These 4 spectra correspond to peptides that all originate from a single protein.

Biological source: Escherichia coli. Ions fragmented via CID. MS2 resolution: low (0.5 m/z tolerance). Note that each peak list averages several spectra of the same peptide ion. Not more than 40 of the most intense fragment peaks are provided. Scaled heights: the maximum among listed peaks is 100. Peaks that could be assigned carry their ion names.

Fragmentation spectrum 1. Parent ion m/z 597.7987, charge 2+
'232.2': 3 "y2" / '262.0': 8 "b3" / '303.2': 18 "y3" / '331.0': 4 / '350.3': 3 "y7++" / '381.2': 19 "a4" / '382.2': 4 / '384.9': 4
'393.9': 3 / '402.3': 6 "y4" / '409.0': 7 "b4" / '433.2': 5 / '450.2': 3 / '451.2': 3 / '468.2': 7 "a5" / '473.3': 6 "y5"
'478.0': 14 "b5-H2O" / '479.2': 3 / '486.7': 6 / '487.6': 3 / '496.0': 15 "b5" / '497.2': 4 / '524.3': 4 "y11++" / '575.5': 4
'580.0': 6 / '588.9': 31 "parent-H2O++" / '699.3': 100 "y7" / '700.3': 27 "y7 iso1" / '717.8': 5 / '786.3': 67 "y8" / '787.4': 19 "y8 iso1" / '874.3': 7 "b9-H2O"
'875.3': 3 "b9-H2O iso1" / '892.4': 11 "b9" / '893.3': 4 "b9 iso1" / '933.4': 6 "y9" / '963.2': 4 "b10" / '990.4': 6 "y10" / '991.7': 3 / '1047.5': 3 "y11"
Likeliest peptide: FGGFSPEAVAGR - near certain

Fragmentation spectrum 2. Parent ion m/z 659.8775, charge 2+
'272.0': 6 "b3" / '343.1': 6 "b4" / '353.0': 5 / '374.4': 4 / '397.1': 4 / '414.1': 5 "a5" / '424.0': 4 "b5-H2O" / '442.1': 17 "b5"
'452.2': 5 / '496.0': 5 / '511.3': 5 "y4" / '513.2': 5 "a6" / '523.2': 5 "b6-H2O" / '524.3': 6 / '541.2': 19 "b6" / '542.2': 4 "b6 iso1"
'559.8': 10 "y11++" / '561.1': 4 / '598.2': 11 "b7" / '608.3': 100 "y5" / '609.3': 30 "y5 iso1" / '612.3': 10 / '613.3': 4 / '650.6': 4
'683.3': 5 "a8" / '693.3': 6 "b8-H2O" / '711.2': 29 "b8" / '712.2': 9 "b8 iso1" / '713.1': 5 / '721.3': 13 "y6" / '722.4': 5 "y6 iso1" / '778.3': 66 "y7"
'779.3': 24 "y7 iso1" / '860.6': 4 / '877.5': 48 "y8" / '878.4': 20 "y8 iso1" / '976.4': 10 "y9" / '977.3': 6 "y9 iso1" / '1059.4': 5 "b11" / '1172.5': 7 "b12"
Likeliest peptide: AEAAVVGIPHNIK - near certain

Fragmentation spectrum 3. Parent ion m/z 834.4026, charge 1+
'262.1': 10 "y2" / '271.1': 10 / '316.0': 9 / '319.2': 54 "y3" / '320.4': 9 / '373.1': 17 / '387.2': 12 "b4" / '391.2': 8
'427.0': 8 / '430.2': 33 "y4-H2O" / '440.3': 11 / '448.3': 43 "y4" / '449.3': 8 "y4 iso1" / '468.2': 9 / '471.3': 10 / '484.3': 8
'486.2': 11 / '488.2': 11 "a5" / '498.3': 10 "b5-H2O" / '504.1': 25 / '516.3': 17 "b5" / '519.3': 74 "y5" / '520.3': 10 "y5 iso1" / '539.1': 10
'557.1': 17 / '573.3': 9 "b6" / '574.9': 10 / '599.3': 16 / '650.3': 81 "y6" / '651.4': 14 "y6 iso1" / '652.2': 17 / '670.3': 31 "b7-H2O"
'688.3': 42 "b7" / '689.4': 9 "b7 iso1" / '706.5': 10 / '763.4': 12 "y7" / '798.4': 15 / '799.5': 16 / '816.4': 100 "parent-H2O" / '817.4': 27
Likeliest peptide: ALMAEGDK - near certain

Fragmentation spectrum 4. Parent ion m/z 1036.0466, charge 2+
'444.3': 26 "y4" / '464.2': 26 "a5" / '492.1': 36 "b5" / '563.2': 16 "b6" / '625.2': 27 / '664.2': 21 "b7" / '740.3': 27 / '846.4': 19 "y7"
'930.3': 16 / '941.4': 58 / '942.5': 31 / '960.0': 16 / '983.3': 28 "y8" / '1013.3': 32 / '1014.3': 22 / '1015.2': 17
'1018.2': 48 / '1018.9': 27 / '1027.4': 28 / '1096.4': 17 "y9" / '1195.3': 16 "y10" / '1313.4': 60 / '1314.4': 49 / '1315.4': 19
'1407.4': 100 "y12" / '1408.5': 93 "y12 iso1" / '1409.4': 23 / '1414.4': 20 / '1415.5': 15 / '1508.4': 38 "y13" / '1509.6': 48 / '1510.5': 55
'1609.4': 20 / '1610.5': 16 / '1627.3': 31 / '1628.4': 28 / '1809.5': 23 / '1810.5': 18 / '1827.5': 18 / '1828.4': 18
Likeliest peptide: E[Glu->pyro-Glu]IGPLATPDVLHWTDSLPK - near certain

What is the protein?
Acetyl-coenzyme A synthetase (acs, P27550).

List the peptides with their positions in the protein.
FGGFSPEAVAGR (163-174), ALMAEGDK (363-370), AEAAVVGIPHNIK (543-555), EIGPLATPDVLHWTDSLPK (586-604).

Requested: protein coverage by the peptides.
The coverage comes to 52 of 652 residues, or 8%.